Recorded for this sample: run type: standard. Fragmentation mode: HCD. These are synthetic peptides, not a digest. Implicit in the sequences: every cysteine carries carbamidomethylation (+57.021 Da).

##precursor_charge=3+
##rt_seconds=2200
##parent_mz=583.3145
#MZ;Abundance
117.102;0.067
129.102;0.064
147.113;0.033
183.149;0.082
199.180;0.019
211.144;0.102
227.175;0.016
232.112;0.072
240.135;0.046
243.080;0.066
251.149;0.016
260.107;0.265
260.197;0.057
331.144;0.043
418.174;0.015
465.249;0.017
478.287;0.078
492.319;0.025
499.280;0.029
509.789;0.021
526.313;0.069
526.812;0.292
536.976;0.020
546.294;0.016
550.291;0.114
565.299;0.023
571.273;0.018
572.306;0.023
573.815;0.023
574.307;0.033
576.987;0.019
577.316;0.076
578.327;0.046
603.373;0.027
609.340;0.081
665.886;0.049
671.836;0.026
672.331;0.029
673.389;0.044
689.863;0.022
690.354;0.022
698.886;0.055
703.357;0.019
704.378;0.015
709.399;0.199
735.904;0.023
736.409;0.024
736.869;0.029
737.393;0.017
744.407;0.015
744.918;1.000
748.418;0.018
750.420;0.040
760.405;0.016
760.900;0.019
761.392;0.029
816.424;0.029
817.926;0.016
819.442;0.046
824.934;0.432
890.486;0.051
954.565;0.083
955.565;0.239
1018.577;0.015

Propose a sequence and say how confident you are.
VCASLAQKASETLELK
Confidence: secure

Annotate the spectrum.
y1-H2O at 129.102, y1 at 147.113, a2 at 232.112, b2 at 260.107, y2 at 260.197, b3 at 331.144, b4 at 418.174, b9++ at 465.249, y9++ at 509.789, y15+++ at 550.291, y10++ at 573.815, precursor-H2O+++ at 577.316, y5 at 603.373, y11++ at 609.340, y12++ at 665.886, b13-NH3++ at 671.836, y13++ at 709.399, y14-H2O++ at 735.904, y14-NH3++ at 736.409, y14++ at 744.918, y15-NH3++ at 816.424, y7 at 819.442, y15++ at 824.934, y8 at 890.486, y9 at 1018.577